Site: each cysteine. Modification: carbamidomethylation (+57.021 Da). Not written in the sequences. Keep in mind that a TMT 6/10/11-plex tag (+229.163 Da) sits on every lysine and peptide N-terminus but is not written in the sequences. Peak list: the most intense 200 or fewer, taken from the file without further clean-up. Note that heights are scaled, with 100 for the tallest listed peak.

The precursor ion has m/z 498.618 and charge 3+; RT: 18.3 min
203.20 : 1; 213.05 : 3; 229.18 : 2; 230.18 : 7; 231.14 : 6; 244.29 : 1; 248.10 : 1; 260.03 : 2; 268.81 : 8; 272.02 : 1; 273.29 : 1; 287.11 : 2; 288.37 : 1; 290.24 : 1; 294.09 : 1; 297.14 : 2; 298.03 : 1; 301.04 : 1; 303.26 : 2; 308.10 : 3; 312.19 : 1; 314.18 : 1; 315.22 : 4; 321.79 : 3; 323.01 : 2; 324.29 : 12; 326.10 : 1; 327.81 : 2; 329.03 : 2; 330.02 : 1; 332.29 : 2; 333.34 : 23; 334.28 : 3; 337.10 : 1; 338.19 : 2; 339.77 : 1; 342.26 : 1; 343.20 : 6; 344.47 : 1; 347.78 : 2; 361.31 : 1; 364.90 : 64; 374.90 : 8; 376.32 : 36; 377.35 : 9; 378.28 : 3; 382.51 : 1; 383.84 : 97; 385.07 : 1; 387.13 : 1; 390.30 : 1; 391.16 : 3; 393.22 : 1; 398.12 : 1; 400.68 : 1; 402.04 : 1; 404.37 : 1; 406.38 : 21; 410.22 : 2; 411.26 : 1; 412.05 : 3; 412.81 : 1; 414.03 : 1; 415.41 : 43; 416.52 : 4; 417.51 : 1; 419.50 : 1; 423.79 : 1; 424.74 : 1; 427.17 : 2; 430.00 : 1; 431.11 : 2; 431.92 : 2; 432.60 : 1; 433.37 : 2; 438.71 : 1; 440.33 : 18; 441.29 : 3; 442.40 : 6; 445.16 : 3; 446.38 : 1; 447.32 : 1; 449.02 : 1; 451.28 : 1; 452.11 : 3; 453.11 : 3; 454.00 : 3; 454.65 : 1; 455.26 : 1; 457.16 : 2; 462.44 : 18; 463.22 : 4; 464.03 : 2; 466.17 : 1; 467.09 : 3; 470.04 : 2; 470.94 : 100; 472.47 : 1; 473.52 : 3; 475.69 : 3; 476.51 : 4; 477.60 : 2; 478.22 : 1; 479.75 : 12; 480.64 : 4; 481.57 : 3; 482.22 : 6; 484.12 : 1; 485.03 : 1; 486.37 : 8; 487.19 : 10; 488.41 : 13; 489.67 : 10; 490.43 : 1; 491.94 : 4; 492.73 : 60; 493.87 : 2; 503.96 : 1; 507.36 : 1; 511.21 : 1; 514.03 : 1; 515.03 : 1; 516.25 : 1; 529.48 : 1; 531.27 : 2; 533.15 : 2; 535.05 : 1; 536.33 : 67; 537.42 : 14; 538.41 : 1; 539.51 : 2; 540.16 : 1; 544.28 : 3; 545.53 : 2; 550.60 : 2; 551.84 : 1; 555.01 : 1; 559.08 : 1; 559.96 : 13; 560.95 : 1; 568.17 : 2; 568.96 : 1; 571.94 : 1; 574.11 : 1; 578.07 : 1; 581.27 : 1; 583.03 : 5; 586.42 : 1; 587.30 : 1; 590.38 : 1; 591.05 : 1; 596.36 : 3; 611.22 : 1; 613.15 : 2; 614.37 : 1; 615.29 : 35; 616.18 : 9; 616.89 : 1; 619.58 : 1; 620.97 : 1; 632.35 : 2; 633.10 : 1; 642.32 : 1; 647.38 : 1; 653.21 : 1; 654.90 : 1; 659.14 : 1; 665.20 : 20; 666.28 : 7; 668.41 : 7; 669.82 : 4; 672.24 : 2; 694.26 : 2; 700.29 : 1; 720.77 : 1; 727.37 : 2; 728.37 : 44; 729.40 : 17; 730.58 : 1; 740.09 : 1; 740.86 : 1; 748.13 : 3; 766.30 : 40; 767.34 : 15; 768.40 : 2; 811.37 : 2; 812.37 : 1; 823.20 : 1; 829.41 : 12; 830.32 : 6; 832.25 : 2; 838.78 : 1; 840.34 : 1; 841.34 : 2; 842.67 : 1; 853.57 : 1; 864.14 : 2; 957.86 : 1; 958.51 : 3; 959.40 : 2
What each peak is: 376.32 y1+ +K; 536.33 y2+ +C; 268.81 y2++; 665.20 y3+ +E; 333.34 y3++; 766.30 y4+ +T; 383.84 y4++; 440.33 y5++ +I; 615.29 b4+; 728.37 b5+ +I; 364.90 b5++; 829.41 b6+ +T; 415.41 b6++; 958.51 b7+ +E; 479.75 b7++; 559.96 b8++ +C; 406.38 b6-H2O++; 470.94 b7-H2O++; 492.73 precursor-H2O+++; 377.35 y1+ iso1; 537.42 y2+ iso1; 616.18 b4+ iso1; 666.28 y3+ iso1; 729.40 b5+ iso1; 767.34 y4+ iso1; 830.32 b6+ iso1; 959.40 b7+ iso1
Proposed peptide: ASNIITECK [99%]
Calculated mass: 1492.8325 Da
Bond coverage: 5 of 8
Source protein: Serine/threonine-protein kinase MRCK alpha (CDC42BPA, Q5VT25)
Location: 905-913
Protein's organism: Homo sapiens

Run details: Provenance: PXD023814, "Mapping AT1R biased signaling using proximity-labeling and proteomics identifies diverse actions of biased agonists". Origin (species): Homo sapiens. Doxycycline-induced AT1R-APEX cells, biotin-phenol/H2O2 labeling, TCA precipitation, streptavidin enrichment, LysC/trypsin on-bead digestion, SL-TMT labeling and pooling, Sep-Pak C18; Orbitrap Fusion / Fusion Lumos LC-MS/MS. Sample details: material: cells (streptavidin-enriched proximity-labeled proteins); genotype: doxycycline-inducible AT1R-APEX overexpression; extract: biotin-streptavidin enrichment; method: TMT multiplexed labeling, Orbitrap. Proteolysis: trypsin. MS/MS fragmentation: CID. MS2 resolution: low (0.5 m/z tolerance).